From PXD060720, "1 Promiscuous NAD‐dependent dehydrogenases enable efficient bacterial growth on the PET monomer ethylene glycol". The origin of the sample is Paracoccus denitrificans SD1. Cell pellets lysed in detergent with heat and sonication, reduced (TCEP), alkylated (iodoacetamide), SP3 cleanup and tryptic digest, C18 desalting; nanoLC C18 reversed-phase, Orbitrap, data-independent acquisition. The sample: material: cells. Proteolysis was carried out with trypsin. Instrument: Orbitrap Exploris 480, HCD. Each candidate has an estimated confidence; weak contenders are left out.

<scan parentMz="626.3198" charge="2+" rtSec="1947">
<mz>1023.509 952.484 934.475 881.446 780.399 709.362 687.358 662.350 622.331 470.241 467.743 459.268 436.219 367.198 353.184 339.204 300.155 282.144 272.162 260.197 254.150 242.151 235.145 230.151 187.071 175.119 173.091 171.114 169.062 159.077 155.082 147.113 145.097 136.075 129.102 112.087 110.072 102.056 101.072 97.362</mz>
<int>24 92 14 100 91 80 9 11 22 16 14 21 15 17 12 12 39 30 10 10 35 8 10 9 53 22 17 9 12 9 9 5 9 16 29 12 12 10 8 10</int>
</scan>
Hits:
1) EGIATASYANVR (99%)
Modified residues: none
Molecular formula: C53H86N16O19
Monoisotopic mass: 1250.6255 Da
Precursor error: -0.4 ppm
Matched intensity: 75%
Bond coverage: 8 of 11
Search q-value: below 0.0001
Protein: Extracellular solute-binding protein, family 5 (Pden_0239, A1AYK9)
Measured neutral mass: 1250.625 Da
Stretches of unproven order: E1-G2, A9-V11
Assignments: 102.056 is a1; 112.087 is immonium R-NH3; 136.075 is immonium Y; 145.097 is int(AT-CO); 155.082 is int(AT-H2O); 159.077 is a2; 169.062 is b2-H2O; 171.114 is int(GI); 173.091 is int(AT); 175.119 is y1; 187.071 is b2; 242.151 is int(GIA); 272.162 is a3; 282.144 is b3-H2O; 300.155 is b3; 353.184 is b4-H2O; 459.268 is y4; 467.743 is y9-H2O 2+; 622.331 is y5; 709.362 is y6; 780.399 is y7; 881.446 is y8; 934.475 is y9-H2O; 952.484 is y9